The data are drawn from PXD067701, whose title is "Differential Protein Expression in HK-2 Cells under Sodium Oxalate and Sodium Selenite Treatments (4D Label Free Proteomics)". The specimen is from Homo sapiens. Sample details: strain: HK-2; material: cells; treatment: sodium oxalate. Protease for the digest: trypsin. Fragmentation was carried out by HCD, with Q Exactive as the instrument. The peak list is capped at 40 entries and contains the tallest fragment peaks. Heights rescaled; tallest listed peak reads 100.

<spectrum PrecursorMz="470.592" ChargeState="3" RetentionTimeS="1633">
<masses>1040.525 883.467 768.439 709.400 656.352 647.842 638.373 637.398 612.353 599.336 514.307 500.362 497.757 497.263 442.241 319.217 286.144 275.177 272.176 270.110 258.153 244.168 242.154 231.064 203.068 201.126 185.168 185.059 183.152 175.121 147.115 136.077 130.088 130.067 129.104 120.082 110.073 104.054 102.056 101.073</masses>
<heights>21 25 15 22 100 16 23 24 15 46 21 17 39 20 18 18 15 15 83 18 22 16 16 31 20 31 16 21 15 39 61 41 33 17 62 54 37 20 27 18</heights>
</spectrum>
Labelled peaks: 147.115 (y1), 612.353 (y5), 768.439 (y7), 883.467 (y8), 442.241 (y8^2), 286.144 (b3), 129.104 (y1-18), 130.088 (y1-17), 497.263 (y9-18^2), 497.757 (y9-17^2), 101.073 (imm Q), 110.073 (imm H)
Proposed sequence: DGIIQDGVHNITK
P(correct): 0.85
Formula: C60H100N18O21
Matched intensity: 31%
Bonds covered: 5 of 12
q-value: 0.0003
Protein match: ATP-dependent RNA helicase SUPV3L1, mitochondrial (SUPV3L1, Q8IYB8)
Protein positions: 663-675
Species: Homo sapiens
Measured neutral mass: 1408.754 Da